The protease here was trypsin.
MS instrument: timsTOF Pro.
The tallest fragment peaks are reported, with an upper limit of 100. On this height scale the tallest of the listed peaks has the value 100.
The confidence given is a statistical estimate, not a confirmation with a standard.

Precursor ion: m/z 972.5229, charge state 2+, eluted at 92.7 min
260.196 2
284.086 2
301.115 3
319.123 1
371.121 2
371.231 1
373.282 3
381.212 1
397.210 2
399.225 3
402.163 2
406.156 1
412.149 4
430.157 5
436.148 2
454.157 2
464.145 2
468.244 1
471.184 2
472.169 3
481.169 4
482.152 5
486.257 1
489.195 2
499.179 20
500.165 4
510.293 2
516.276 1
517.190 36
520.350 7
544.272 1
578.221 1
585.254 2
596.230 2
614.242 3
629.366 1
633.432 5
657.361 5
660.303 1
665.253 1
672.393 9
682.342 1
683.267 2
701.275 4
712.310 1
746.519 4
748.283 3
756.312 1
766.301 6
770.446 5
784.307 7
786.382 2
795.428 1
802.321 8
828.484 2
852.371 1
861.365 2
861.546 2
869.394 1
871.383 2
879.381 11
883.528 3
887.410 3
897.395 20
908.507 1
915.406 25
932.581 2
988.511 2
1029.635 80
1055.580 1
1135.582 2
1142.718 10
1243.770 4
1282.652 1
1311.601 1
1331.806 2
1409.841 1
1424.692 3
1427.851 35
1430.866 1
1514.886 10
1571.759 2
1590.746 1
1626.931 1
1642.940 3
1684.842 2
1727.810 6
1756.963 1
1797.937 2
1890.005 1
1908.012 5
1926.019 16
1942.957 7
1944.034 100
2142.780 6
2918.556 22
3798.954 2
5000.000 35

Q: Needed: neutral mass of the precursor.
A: That works out to 1943.031 Da: (m/z − 1.00728) × 2.

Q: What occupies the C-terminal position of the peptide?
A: It is lysine (K).

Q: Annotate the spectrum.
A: y2 260.196 | y3 373.282 | y4 520.350 | y5 633.432 | y6 746.519 | y7 861.546 | y8 932.581 | y9 1029.635 | y10 1142.718 | y11 1243.770 | y13 1427.851 | y14 1514.886 | y15 1642.940 | b4 430.157 | b5 517.190 | b6 614.242 | b7 701.275 | b8 802.321 | b9 915.406 | b13 1311.601 | b14 1424.692 | b15 1571.759 | b16 1684.842 | b17 1797.937 | y13-H2O 1409.841 | b3-H2O 284.086 | b4-H2O 412.149 | b5-H2O 499.179 | b5-NH3 500.165 | b6-H2O 596.230 | b7-H2O 683.267 | b8-H2O 784.307 | b9-H2O 897.395 | a4 402.163 | a5 489.195 | a9 887.410 | p 1944.034 | GDQ internal 301.115 | IPAD internal 397.210 | PSTI internal 399.225 | PADII internal 510.293 | PADIIF internal 657.361

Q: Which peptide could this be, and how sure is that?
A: EGDQSPSTIPADIIFIIK
Conf.: very strong, 99%
Probable co-eluting peptide: TIC[Carbamidomethyl]GIDFFC[Carbamidomethyl]GVPDSLLK/2 at m/z 971.48, with b6 660.303 | y6 672.393 | y8 828.484 | y9 988.511 | y10 1135.582 | y11 1282.652 | y15 1727.810